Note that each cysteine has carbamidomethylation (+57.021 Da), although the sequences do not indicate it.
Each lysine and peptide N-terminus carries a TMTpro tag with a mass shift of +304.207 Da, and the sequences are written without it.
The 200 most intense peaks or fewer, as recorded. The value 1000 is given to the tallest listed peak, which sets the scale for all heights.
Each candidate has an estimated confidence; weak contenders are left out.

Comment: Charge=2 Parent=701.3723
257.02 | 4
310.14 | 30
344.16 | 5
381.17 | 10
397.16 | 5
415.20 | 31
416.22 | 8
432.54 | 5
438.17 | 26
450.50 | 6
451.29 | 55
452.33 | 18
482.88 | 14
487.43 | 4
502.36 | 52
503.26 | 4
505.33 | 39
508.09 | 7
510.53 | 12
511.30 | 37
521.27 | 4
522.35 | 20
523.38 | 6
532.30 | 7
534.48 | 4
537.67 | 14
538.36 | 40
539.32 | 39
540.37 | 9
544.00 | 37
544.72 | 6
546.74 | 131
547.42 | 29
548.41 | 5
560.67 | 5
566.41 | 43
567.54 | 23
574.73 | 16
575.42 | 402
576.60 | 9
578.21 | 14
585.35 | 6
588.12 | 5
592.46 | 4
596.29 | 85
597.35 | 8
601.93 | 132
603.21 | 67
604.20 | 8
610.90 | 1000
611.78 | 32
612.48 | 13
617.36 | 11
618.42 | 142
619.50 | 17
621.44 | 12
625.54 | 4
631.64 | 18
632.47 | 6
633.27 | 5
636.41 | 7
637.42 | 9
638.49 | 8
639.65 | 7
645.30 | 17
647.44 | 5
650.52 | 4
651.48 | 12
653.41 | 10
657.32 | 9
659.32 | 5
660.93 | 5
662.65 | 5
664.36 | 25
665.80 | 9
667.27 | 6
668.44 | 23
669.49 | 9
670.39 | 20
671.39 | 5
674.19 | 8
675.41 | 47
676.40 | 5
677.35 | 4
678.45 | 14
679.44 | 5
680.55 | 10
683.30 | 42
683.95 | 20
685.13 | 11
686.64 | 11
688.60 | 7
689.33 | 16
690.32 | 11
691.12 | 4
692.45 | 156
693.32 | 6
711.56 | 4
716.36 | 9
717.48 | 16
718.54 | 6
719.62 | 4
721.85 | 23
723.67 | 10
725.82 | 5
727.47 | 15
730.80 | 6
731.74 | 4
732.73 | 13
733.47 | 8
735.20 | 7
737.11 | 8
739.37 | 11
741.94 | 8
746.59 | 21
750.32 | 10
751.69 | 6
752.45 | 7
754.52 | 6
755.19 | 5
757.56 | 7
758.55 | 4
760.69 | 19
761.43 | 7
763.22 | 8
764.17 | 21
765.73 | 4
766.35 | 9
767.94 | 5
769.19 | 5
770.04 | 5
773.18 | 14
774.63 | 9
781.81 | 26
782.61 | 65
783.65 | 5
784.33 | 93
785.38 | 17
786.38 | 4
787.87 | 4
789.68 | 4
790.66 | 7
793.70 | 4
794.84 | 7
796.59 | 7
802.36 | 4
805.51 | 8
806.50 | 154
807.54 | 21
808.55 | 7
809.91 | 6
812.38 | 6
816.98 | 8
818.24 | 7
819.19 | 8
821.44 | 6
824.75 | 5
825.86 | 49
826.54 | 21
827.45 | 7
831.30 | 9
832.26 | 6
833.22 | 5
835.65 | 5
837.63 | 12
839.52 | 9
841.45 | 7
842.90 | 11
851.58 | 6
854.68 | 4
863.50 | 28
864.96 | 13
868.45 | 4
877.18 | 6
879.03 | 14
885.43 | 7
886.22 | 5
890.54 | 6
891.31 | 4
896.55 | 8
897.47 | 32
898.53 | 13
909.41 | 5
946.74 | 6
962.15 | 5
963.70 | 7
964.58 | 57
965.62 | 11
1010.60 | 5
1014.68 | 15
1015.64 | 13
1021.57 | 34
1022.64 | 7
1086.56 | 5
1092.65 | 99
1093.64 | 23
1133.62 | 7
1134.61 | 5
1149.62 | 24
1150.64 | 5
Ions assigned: 310.14 -> y3; 438.17 -> y5; 505.33 -> b2; 596.29 -> y7; 597.35 -> y7 13C; 618.42 -> b3; 619.50 -> b3 13C; 675.41 -> b4; 676.40 -> b4 13C; 692.45 -> parent-H2O²⁺; 784.33 -> y9; 785.38 -> y9 13C; 806.50 -> b5; 807.54 -> b5 13C; 863.50 -> b6; 897.47 -> y10; 898.53 -> y10 13C; 964.58 -> b7; 965.62 -> b7 13C; 1021.57 -> b8; 1022.64 -> b8 13C; 1092.65 -> b9; 1093.64 -> b9 13C; 1149.62 -> b10; 1150.64 -> b10 13C
Top hit: SIIGMGTGAGAY (0.99)
Formula: C55[13C]7H101N13[15N]2O19S; Termini: one end was not made by the enzyme

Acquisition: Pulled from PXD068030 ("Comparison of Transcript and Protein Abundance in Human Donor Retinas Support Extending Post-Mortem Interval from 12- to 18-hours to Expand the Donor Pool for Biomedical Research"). Sample: Homo sapiens. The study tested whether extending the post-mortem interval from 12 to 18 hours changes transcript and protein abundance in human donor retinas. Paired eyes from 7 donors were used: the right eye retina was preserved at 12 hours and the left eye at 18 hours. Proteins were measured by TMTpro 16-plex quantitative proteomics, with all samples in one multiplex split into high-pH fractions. Sample details: material: retina (macular punch inferior to fovea); mixed in multiplex: post-mortem interval 12 h and 18 h, 7 donors; fraction: high pH fraction 28% acetonitrile. Protein cleavage by trypsin. Peptides were fragmented with CID and the spectra were recorded on Orbitrap Eclipse. MS2 resolution: low (0.5 m/z tolerance).